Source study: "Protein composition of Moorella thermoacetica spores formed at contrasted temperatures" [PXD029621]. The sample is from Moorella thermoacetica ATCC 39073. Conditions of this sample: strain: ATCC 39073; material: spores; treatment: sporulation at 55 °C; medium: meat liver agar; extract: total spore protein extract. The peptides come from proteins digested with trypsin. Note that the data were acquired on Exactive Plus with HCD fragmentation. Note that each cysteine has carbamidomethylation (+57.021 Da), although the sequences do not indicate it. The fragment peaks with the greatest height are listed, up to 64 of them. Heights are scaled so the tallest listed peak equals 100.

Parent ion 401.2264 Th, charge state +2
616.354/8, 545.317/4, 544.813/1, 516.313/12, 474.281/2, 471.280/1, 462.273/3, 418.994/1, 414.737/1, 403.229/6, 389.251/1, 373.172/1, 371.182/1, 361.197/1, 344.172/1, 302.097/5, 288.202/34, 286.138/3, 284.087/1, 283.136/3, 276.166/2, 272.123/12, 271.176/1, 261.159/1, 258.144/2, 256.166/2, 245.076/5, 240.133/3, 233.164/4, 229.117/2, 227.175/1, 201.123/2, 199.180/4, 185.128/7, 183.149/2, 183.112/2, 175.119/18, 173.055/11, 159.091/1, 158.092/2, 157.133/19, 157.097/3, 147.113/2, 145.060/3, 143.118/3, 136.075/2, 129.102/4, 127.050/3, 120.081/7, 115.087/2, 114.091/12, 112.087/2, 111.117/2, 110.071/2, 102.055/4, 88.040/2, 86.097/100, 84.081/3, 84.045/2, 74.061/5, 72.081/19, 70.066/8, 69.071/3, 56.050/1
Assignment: DGILDIR [0.99]
Modifications: none | Elemental formula: C34H60N10O12 | Calculated mass: 800.4392 Da | Matched intensity: 52% | Backbone bonds with an ion: 5 of 6 | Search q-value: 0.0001 | Measured neutral mass: 800.438 Da | Order taken from the database: D1-G2
Labelled peaks:
Imm-L/I	86.097
a1	88.040
Imm-R-NH3	112.087
a2	145.060
y1-NH3	158.092
b2	173.055
y1	175.119
int. IL-CO	199.180
int. LD-CO	201.123
int. IL	227.175
int. LD	229.117
a3	258.144
y2-NH3	271.176
b3	286.138
y2	288.202
y3	403.229
y4	516.313
Likely interfering peptide: ALAAIWR, 2+, precursor 400.74. Ions: b2 185.128, b3 256.166, y2 361.197, y3 474.281, y4 545.317, y5 616.354